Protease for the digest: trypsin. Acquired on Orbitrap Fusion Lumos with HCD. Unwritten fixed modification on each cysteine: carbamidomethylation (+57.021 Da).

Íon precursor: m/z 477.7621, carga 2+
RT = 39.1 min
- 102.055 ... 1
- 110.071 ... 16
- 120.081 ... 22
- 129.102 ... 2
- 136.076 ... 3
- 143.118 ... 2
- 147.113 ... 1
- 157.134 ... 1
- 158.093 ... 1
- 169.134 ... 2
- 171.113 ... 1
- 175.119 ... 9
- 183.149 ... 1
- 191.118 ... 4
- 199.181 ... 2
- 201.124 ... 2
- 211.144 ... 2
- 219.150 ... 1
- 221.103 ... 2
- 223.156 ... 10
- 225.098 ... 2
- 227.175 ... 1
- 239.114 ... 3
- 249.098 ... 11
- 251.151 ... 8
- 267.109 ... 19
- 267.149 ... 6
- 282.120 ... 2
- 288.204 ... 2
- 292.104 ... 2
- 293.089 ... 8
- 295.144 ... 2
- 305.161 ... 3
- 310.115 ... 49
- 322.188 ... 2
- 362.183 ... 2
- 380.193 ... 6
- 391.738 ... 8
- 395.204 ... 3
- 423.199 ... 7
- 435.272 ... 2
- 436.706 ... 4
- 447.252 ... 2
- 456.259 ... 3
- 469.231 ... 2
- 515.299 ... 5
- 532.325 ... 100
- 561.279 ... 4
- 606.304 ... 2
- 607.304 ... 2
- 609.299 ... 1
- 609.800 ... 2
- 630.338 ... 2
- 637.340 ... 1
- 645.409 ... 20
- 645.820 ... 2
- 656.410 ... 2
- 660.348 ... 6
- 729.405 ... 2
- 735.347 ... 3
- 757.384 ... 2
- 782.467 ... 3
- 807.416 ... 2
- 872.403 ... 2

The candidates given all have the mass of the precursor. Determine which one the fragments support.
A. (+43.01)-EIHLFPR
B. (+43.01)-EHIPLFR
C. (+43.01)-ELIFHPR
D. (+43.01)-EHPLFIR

B
Matches (b and y ions) = 5 for A, 9 for B, 3 for C and 7 for D.

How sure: 90%
Marked peaks: {"102.055": "Imm-E", "110.071": "Imm-H", "120.081": "Imm-F", "158.093": "y1-NH3", "175.119": "y1", "183.149": "internal IP-CO", "211.144": "internal IP", "223.156": "internal HI-CO", "251.151": "internal HI", "282.120": "a2", "292.104": "b2-H2O", "305.161": "y2-NH3", "310.115": "b2", "322.188": "y2", "391.738": "y6^2", "395.204": "a3", "423.199": "b3", "435.272": "y3", "515.299": "y4-NH3", "532.325": "y4", "645.409": "y5", "782.467": "y6"}